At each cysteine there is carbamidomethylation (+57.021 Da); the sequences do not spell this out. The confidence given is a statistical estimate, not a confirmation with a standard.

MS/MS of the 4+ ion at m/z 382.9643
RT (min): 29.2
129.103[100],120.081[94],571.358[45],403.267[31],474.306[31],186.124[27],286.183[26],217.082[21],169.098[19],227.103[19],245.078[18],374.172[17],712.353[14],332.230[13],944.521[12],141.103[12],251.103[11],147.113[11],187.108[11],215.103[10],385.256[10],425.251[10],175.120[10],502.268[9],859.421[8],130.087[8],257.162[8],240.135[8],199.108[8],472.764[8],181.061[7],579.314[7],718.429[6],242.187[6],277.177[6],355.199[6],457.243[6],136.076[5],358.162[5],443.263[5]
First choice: VDELKPEFPAAGKK
Confidence in the match: confident, 99%
Mods: none; Elemental formula: C70H113N17O21; Explained intensity: 88%; Bond coverage: 8 of 13; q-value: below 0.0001; Protein: Uncharacterized protein (FUG_LOCUS179154, A0A2H3H159); Position in protein: 267-280; Neutral mass: 1527.828 Da
Matched peaks: 147.11 [y1], 332.23 [y3], 403.27 [y4], 474.31 [y5], 571.36 [y6], 286.18 [y6^2+], 718.43 [y7], 944.52 [y9], 472.76 [y9^2+], 215.10 [b2], 129.10 [y1-H2O], 130.09 [y1-NH3], 385.26 [y4-H2O], 187.11 [a2], 141.10 [int PA-CO], 169.10 [int PA], 186.12 [int GK], 199.11 [int PE-CO], 217.08 [int DE-CO], 227.10 [int PE], 240.14 [int PAA], 242.19 [int LK], 245.08 [int DE], 257.16 [int AGK], 355.20 [int KPE], 358.16 [int DEL], 374.17 [int PEF], 425.25 [int PAAGK], 502.27 [int KPEF], 120.08 [imm(F)]

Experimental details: Source species: Fusarium graminearum. Conditions of this sample: extract: stress granule-enriched fraction. Cleavage enzyme: trypsin. Spectra from Q Exactive.